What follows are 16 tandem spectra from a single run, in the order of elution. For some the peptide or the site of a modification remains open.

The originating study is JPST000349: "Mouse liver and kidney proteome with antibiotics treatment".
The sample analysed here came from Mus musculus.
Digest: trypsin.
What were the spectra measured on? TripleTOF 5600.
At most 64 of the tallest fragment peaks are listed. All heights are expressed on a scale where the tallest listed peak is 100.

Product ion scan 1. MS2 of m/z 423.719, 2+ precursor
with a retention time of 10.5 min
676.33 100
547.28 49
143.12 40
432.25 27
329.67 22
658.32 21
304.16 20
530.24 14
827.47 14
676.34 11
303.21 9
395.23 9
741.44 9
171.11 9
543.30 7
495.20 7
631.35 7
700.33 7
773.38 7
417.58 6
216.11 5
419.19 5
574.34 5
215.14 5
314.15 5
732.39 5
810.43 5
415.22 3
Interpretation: GLEDERK
Confidence: confident, 99%
Other contenders: nothing close
Intensity explained: 67%
Peak assignments: y5 at 676.33; y4 at 547.28; a2 at 143.12; y3 at 432.25; y5-18^2 at 329.67; y5-18 at 658.32; y2 at 303.21; b2 at 171.11; b6 at 700.33; y3-17 at 415.22

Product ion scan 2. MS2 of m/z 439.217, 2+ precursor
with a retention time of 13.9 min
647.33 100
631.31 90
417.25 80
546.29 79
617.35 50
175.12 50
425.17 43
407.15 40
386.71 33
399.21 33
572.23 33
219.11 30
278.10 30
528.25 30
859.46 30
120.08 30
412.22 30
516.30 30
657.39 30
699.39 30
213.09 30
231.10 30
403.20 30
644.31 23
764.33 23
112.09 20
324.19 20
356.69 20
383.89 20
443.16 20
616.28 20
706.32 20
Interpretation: ETTEEIR
Confidence: doubtful, 25%
Other contenders: other (leaning, 75%)
Peak assignments: y5 at 647.33; y3 at 417.25; y4 at 546.29; b2 at 231.10

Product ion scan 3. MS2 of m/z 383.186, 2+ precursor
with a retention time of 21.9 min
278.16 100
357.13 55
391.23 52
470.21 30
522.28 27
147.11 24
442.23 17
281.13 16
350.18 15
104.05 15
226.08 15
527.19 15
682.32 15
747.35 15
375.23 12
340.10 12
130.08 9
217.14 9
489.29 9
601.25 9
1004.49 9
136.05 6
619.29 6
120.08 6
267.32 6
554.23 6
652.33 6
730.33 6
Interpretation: unknown

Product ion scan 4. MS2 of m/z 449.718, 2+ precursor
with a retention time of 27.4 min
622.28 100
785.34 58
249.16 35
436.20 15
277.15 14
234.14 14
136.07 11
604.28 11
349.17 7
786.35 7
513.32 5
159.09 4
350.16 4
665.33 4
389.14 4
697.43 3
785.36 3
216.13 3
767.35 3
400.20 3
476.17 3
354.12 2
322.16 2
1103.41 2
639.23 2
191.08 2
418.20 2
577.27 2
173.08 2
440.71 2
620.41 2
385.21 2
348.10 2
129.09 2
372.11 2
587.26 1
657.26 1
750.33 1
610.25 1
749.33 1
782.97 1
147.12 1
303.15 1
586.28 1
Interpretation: IYWSDSK
Confidence: confident, 99%
Other contenders: nothing close
Intensity explained: 80%
Peak assignments: y5 at 622.28; y6 at 785.34; a2 at 249.16; y4 at 436.20; b2 at 277.15; y2 at 234.14; immonium Y at 136.07; y5-18 at 604.28; y3 at 349.17; immonium W at 159.09; int(WSD) at 389.14; y4-18 at 418.20; precursor-18^2 at 440.71

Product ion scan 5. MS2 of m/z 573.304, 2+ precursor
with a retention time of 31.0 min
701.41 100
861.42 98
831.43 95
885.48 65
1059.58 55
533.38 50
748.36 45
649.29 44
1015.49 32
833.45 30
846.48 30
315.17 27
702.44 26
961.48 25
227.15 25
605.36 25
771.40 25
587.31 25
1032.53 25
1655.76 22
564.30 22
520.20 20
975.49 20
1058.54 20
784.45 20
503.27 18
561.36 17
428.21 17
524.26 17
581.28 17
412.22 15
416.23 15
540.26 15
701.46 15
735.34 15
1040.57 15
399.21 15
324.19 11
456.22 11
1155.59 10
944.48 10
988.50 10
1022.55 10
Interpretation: LGGSPFGPAGTGK
Confidence: leaning, 80%
Other contenders: other (doubtful, 20%)
Peak assignments: y9 at 831.43; y12-17 at 1015.49; b4 at 315.17; y7 at 587.31; y11 at 975.49; b5 at 412.22

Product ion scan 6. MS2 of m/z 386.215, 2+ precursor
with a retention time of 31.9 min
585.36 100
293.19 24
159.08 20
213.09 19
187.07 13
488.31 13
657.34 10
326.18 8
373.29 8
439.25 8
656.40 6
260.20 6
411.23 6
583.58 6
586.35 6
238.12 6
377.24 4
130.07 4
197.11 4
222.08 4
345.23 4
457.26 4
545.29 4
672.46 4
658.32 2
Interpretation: DAPDLLK
Confidence: fairly confident, 95%
Other contenders: DAPDILK (doubtful, 5%)
Leucine and isoleucine cannot be told apart here.
Intensity explained: 68%
Peak assignments (best match): y5 at 585.36; y5^2 at 293.19; a2 at 159.08; b2 at 187.07; y4 at 488.31; int(PDL) at 326.18; y3 at 373.29; y6 at 656.40; y2 at 260.20

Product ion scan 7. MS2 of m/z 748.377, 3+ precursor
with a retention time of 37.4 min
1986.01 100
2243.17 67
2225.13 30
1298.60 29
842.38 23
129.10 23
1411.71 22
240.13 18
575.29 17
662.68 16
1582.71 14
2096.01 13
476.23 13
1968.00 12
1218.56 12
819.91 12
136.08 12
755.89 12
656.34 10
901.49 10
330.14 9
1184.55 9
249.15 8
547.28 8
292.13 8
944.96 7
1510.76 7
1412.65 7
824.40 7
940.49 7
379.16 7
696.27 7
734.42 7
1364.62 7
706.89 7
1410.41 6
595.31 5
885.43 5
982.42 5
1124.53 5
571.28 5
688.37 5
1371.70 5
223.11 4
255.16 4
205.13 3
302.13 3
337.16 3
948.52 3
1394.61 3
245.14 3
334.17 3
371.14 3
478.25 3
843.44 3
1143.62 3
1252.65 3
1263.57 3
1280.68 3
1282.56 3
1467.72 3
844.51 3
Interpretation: EKPSYQVINWRPPEDQEK
Confidence: fairly confident, 90%
Other contenders: nothing close
Intensity explained: 21%
Peak assignments: y10 at 1298.60; y7 at 842.38; y1-18 at 129.10; y13^2 at 819.91; immonium Y at 136.08; y12^2 at 755.89; y9 at 1184.55; y15^2 at 944.96; y12 at 1510.76; int(SYQ) at 379.16; int(PSYQVI) at 688.37

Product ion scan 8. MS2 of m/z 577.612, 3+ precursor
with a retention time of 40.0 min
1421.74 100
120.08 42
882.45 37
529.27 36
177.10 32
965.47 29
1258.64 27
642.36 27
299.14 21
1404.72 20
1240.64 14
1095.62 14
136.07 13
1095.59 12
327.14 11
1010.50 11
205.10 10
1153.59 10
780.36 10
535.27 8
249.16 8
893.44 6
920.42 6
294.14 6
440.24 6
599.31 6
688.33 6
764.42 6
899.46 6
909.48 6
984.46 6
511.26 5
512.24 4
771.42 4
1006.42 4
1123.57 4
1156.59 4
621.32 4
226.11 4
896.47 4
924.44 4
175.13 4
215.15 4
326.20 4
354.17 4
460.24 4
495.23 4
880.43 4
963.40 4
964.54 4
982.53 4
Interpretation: no peptide assigned

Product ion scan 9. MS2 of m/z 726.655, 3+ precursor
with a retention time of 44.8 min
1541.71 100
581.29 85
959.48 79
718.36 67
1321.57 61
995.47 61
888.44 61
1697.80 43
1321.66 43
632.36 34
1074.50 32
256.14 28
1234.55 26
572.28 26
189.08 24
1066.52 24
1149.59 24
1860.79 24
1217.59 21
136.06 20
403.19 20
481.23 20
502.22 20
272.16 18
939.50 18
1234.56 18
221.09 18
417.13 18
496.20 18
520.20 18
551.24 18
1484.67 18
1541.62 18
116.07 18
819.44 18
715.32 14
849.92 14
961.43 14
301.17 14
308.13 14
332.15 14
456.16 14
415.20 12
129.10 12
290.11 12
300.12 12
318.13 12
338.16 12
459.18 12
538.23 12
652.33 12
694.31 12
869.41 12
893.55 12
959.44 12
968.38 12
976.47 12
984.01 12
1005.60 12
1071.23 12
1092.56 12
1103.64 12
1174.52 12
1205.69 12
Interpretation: STEYGVGYSC[Carbamidomethyl]DAGLHGWYR
Confidence: fairly confident, 90%
Other contenders: nothing close
Intensity explained: 29%
Peak assignments: y4 at 581.29; y8 at 959.48; y11 at 1321.57; y7 at 888.44; y9 at 1074.50; y10 at 1234.55; y16 at 1860.79; b5-18 at 520.20; y13 at 1541.62; b3-18 at 300.12; b3 at 318.13; b7 at 694.31

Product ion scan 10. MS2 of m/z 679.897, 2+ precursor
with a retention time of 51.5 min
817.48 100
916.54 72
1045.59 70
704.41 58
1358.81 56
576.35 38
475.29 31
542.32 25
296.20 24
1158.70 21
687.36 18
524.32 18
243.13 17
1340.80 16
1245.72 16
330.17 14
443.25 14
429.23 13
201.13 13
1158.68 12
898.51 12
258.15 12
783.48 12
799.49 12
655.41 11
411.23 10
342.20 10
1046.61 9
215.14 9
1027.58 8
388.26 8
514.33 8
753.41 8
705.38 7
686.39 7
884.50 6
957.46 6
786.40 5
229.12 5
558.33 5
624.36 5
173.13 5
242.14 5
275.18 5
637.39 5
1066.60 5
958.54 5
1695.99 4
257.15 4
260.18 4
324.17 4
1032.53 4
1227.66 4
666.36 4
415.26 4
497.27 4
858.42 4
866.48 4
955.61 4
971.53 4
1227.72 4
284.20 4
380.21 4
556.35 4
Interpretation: LSIEVLQTSLQK
Confidence: confident, 99%
Other contenders: nothing close
Intensity explained: 58%
Peak assignments: y7 at 817.48; y8 at 916.54; y9 at 1045.59; y4 at 475.29; b5 at 542.32; y6-17 at 687.36; b5-18 at 524.32; int(IE) at 243.13; y11 at 1245.72; int(SIE) at 330.17; b4 at 443.25; int(SIEV) at 429.23; y10 at 1158.68; y2-17 at 258.15; b6 at 655.41; int(IEV) at 342.20; int(IE-28) at 215.14; y9-18 at 1027.58; y3 at 388.26; a5 at 514.33; y6-18 at 686.39; b8 at 884.50; y5-18 at 558.33; a2 at 173.13; y2 at 275.18; b6-18 at 637.39; b10-18 at 1066.60; b8-18 at 866.48; b9 at 971.53

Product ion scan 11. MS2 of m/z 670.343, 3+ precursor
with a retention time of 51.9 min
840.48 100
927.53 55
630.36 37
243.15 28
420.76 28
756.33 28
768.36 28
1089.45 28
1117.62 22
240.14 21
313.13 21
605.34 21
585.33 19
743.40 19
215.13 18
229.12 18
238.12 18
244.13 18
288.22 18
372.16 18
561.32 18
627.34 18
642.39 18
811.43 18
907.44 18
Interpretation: ELAPAC[Carbamidomethyl]GGPTQSPINIDLR
Confidence: tentative, 60%
Other contenders: other (tentative, 40%)
Peak assignments: y7 at 840.48; y8 at 927.53; y5 at 630.36; b8 at 756.33; y11^2 at 627.34

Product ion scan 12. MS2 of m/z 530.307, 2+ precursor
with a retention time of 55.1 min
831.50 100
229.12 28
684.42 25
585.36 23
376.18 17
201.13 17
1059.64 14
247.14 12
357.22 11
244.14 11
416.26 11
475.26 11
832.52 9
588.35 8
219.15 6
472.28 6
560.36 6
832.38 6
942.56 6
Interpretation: VEFVLDLPK
Confidence: confident, 99%
Other contenders: nothing close
Intensity explained: 72%
Peak assignments: y7 at 831.50; b2 at 229.12; y6 at 684.42; y5 at 585.36; b3 at 376.18; a2 at 201.13; b4 at 475.26; b5 at 588.35; y4 at 472.28

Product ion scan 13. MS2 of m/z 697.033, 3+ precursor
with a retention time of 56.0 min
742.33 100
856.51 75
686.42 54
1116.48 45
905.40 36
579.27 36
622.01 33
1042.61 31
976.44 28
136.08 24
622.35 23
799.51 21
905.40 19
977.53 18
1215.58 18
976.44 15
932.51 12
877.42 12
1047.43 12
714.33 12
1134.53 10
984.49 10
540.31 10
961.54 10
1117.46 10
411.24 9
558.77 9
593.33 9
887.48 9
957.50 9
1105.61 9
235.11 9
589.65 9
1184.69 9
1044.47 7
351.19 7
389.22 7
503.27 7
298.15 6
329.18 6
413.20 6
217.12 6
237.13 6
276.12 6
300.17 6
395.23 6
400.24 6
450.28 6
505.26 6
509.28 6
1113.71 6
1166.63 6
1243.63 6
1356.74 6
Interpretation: HVGGPMYYAASVGLPTVLEK
Confidence: fairly confident, 90%
Other contenders: nothing close
Intensity explained: 54%
Peak assignments: b7 at 742.33; y8 at 856.51; y6 at 686.42; b11-18 at 1116.48; b8 at 905.40; b6 at 579.27; y10 at 1042.61; immonium Y at 136.08; y7 at 799.51; b12-18 at 1215.58; b9 at 976.44; y12 at 1184.69; int(AASV) at 329.18; b2 at 237.13

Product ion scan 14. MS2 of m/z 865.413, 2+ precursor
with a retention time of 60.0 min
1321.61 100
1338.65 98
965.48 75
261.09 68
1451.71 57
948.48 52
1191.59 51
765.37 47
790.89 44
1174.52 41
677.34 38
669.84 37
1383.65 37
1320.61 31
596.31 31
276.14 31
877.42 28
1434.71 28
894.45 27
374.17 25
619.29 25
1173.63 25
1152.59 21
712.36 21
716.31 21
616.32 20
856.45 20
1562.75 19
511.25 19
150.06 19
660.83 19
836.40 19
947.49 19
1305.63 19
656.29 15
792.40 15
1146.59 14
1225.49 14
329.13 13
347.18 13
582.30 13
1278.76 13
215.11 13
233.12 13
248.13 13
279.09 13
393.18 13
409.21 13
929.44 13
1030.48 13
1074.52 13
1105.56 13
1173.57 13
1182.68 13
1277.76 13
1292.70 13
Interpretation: unknown

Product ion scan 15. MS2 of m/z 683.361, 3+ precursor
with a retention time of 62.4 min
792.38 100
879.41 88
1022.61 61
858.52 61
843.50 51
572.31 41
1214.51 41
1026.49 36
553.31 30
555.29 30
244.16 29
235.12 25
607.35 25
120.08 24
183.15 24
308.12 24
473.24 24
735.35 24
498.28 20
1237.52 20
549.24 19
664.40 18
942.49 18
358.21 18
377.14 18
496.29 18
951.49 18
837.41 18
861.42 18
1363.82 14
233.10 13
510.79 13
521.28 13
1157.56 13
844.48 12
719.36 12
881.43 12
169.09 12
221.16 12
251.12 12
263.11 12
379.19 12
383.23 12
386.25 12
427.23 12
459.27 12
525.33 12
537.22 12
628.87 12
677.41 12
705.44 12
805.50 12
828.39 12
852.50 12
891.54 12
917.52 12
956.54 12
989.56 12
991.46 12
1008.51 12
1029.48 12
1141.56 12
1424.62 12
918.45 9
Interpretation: VKPIWPIGMFSGYVDNPK
Confidence: confident, 99%
Other contenders: nothing close
Intensity explained: 31%
Peak assignments: y7 at 792.38; y8 at 879.41; y5 at 572.31; y9 at 1026.49; y2 at 244.16; immonium F at 120.08; y4 at 473.24; b17-18^2 at 942.49; y3 at 358.21; b17^2 at 951.49; y8-18 at 861.42; b8 at 891.54

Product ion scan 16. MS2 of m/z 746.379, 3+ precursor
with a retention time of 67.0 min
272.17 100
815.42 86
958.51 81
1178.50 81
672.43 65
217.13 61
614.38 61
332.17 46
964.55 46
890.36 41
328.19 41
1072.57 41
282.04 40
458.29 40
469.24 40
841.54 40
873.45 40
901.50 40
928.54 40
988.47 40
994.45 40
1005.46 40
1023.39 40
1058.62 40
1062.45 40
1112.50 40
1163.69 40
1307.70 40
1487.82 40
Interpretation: no peptide assigned